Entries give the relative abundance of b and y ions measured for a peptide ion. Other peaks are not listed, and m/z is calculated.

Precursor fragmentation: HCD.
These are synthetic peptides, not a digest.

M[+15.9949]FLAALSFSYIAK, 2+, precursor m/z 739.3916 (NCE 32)
147.113[24] y_1
218.150[31] y_2
295.111[89] b_2
331.234[17] y_3
408.195[100] b_3
479.232[13] b_4
494.297[23] y_4
581.329[27] y_5
728.398[20] y_6
815.430[46] y_7
928.514[23] y_8
999.551[29] y_9
1070.588[58] y_10
1183.672[35] y_11

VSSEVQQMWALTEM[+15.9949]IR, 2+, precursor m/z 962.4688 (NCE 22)
175.119[11] y_1
403.182[33] b_4
435.238[15] y_3
502.251[33] b_5
564.281[32] y_4
630.309[29] b_6
665.329[96] y_5
758.368[35] b_7
761.381[14] y_12++
778.413[61] y_6
849.450[100] y_7
889.408[67] b_8
912.935[12] y_15++
1035.529[97] y_8
1075.488[35] b_9
1146.525[26] b_10
1166.570[62] y_9
1259.609[28] b_11
1294.628[36] y_10
1422.687[43] y_11

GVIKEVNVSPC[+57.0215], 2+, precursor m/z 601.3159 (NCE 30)
157.097[2] b_2
179.048[12] y_1
276.101[100] y_2
363.133[15] y_3
527.319[2] b_5
626.387[4] b_6
740.430[4] b_7
839.499[4] b_8
926.531[11] b_9

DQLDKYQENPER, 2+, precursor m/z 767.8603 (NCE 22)
175.119[11] y_1
244.093[41] b_2
357.177[13] b_3
401.214[21] y_3
472.204[20] b_4
515.257[32] y_4
532.262[21] y_8++
589.775[18] y_9++
600.299[6] b_5
644.300[12] y_5
646.318[46] y_10++
710.347[100] y_11++
763.362[20] b_6
772.358[34] y_6
891.421[8] b_7
935.422[49] y_7
1020.463[26] b_8
1063.517[22] y_8
1134.506[14] b_9
1178.544[21] y_9
1291.628[10] y_10
1360.602[9] b_11

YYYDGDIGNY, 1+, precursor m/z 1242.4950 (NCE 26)
296.124[8] y_2
327.134[26] b_2
353.146[9] y_3
466.230[13] y_4
490.197[13] b_3
581.257[4] y_5
605.224[18] b_4
638.278[15] y_6
662.246[12] b_5
753.305[16] y_7
777.273[100] b_6
890.357[54] b_7
916.368[36] y_8
947.378[24] b_8
1061.421[23] b_9
1079.432[3] y_9

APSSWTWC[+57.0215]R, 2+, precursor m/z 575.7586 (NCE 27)
169.097[21] b_2
175.119[4] y_1
256.129[9] b_3
335.150[6] y_2
343.161[5] b_4
404.682[4] y_5++
491.714[1] y_7++
521.229[18] y_3
529.241[4] b_5
540.240[100] y_8++
622.277[39] y_4
630.288[3] b_6
808.356[28] y_5
895.388[34] y_6
982.420[73] y_7
1079.473[5] y_8

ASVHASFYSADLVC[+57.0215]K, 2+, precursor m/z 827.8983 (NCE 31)
147.113[15] y_1
159.076[2] b_2
307.143[100] y_2
395.204[52] b_4
406.212[25] y_3
466.241[43] b_5
475.722[2] b_9++
519.296[28] y_4
553.273[17] b_6
568.754[15] b_11++
634.323[17] y_5
699.330[51] y_12++
700.341[11] b_7
705.360[11] y_6
748.864[7] y_13++
792.392[24] y_7
863.405[17] b_8
950.437[6] b_9
955.455[22] y_8
1021.474[3] b_10
1102.524[17] y_9
1136.501[42] b_11
1189.556[57] y_10
1249.585[24] b_12
1260.593[40] y_11
1348.653[12] b_13
1397.652[7] y_12

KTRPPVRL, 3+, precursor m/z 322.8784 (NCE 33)
132.102[2] y_1
242.666[2] y_4++
288.203[4] y_2
291.192[17] y_5++
340.216[2] b_6++
369.243[8] y_6++
387.271[5] y_3
419.767[100] y_7++
484.324[24] y_4
581.377[64] y_5

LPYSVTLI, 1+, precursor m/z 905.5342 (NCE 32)
211.144[93] b_2
245.186[19] y_2
374.207[63] b_3
461.239[100] b_4
560.308[31] b_5
661.356[66] b_6
774.440[16] b_7
792.450[17] y_7